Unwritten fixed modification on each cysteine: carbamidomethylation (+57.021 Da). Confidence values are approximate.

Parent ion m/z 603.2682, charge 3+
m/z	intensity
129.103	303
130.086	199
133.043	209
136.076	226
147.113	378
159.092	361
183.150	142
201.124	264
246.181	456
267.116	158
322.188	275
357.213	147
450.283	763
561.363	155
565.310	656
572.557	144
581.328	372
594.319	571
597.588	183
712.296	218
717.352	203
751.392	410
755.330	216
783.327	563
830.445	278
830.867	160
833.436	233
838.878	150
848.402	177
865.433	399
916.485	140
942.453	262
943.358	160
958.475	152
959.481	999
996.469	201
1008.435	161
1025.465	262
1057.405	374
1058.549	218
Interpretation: MYRCTACNWDFRK
Certainty: almost certain
Modifications: only the fixed ones
Elemental formula: C77H114N24O21S3
Calculated monoisotopic mass: 1806.7753 Da
Precursor error: +4.2 ppm
Bonds covered: 8 of 12
Measured neutral mass: 1806.783 Da
Ion assignments:
129.103  y1-H2O
130.086  y1-NH3
133.043  Imm-C(cam)
136.076  Imm-Y
147.113  y1
159.092  Imm-W
267.116  a2
450.283  y3
565.310  y4
597.588  p-NH3 3+
712.296  b5
751.392  y5
755.330  a6
783.327  b6
838.878  y12 2+
848.402  y6-NH3
865.433  y6
943.358  b7
1008.435  y7-NH3
1025.465  y7
1057.405  b8

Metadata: Species: Homo sapiens. Conditions of this sample: strain: U2OS; treatment: hydroxyurea; time: 24 h; extract: His10-SUMO-2 conjugate purification (denaturing). Peptides were generated by digestion with trypsin. Frag. method: HCD.